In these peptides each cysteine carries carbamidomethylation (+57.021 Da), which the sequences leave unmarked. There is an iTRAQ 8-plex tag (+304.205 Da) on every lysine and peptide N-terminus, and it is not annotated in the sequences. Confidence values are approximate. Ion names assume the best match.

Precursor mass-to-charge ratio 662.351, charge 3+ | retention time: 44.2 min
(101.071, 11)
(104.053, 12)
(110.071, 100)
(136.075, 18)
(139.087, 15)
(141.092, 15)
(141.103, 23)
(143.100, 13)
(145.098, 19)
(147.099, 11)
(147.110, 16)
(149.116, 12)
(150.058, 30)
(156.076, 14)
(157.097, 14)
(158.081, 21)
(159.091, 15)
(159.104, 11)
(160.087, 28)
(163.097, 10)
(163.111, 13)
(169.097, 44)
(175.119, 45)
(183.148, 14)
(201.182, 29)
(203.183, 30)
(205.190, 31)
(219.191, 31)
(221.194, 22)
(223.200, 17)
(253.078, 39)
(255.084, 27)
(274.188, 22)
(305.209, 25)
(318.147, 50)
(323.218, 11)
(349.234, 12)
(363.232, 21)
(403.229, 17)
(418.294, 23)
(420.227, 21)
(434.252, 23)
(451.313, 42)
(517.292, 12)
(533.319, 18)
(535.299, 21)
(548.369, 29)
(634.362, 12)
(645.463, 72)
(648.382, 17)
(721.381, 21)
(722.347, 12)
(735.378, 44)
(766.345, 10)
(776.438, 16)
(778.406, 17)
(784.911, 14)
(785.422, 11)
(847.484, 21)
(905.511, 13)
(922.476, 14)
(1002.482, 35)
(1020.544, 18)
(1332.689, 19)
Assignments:
mz,ion
150.058,y1
318.147,y3
434.252,b1
535.299,b2
648.382,b3
776.438,b4
847.484,b5
1332.689,b9
735.378,b10 2+
784.911,b11 2+
517.292,b2-H2O
101.071,immonium Q
104.053,immonium M
110.071,immonium H
305.209,cleaved tag
Best candidate: ETIQAVEQEHVVPAM
Est. probability: 99%
Formula: C79[13C]7H141N22[15N]O28S
Matched intensity: 28%
Backbone bonds with an ion: 10 of 14
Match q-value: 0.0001
Protein's organism: Penaeus vannamei

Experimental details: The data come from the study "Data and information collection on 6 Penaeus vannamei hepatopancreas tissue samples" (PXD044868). Sample origin: Penaeus vannamei. The sample: material: hepatopancreas; treatment: white spot syndrome virus infection; time: 12 h post infection. Digested with trypsin. Acquired on Q Exactive HF.